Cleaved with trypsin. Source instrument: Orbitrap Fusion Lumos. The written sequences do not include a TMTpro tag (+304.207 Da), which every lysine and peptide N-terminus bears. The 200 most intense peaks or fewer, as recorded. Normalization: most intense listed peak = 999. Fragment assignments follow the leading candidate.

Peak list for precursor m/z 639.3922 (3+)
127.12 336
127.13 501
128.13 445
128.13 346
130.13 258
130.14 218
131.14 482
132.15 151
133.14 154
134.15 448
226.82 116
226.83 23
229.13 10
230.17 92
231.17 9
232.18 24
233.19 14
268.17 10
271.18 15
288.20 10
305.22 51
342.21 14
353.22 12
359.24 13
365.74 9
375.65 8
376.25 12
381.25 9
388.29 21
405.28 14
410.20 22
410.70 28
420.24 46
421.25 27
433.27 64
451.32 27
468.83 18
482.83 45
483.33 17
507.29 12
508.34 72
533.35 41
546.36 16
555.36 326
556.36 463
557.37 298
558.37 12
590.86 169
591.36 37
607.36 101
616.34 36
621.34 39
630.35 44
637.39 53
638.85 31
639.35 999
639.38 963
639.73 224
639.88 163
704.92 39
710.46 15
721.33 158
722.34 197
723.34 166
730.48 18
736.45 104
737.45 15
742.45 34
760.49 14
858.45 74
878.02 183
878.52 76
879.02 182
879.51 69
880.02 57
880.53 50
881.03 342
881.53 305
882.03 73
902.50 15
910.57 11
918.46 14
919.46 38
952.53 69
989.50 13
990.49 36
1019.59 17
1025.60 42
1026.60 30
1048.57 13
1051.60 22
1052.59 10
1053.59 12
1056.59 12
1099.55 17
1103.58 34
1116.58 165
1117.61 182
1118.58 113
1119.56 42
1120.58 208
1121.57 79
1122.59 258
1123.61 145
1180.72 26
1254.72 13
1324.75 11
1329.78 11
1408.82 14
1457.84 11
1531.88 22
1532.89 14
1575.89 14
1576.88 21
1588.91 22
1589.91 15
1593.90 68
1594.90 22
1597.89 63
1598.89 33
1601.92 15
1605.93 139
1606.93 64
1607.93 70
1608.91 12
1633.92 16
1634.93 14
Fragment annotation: 127.12 reporter, 127.13 reporter, 128.13 reporter, 128.13 reporter, 130.13 reporter, 130.14 reporter, 131.14 reporter, 132.15 reporter, 133.14 reporter, 134.15 reporter, 305.22 whole tag, 405.28 a1, 433.27 b1, 451.32 y1, 482.83 b3^2+, 483.33 b3^2+ iso1, 508.34 y2, 533.35 b4^2+, 590.86 b5^2+, 591.36 b5^2+ iso1, 637.39 y3, 704.92 b7^2+, 736.45 y4, 737.45 y4 iso1, 742.45 y8^2+, 952.53 y6, 1051.60 y7, 1180.72 b5, 1408.82 b7
Best match: QKVTDVEGK (confidence 90%)
Mods: only the fixed ones
Formula: C66[13C]21H149N15[15N]6O25
Observed mass: 1915.155 Da
Order taken from the database: none